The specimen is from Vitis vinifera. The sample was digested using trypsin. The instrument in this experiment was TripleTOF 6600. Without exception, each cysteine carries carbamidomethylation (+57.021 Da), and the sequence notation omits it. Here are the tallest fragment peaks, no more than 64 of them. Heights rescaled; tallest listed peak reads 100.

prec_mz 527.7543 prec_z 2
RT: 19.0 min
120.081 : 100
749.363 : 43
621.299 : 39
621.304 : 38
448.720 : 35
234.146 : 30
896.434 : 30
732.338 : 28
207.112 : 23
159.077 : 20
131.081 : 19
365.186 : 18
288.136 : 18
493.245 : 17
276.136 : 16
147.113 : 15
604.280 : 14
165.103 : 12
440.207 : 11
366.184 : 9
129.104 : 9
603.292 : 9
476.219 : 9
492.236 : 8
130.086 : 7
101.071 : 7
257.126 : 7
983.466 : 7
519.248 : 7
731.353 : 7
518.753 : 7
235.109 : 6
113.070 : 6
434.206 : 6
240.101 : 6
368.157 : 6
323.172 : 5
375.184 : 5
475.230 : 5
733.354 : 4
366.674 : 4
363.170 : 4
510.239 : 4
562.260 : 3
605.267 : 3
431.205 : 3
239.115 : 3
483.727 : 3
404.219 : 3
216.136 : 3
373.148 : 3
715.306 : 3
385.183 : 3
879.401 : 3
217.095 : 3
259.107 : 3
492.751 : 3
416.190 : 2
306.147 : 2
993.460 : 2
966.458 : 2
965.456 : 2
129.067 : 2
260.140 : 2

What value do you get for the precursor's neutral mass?
Using (m/z − 1.00728) × 2, the mass is 1053.494 Da.

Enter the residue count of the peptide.
Its length is 9 residues.

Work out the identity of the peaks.
147.113 y1
234.146 y2
365.186 y3
493.245 y4
621.304 y5
749.363 y6
375.184 y6(2+)
896.434 y7
448.720 y7(2+)
983.466 y8
492.236 y8(2+)
159.077 b2
306.147 b3
434.206 b4
562.260 b5
129.104 y1-18
130.086 y1-17
216.136 y2-18
475.230 y4-18
476.219 y4-17
603.292 y5-18
604.280 y5-17
731.353 y6-18
732.338 y6-17
366.184 y6-18(2+)
366.674 y6-17(2+)
879.401 y7-17
440.207 y7-17(2+)
965.456 y8-18
483.727 y8-17(2+)
288.136 b3-18
416.190 b4-18
131.081 a2
518.753 p-18(2+)
519.248 p-17(2+)
207.112 SF-28 internal
217.095 SF-18 internal
235.109 SF internal
257.126 QQ internal
276.136 FQ internal
363.170 SFQ internal
385.183 QQQ internal
101.071 imm. Q
120.081 imm. F
966.458 y8-18 isotope

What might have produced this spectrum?
ASFQQQMSK [near certain, 99%]

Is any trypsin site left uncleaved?
No, none.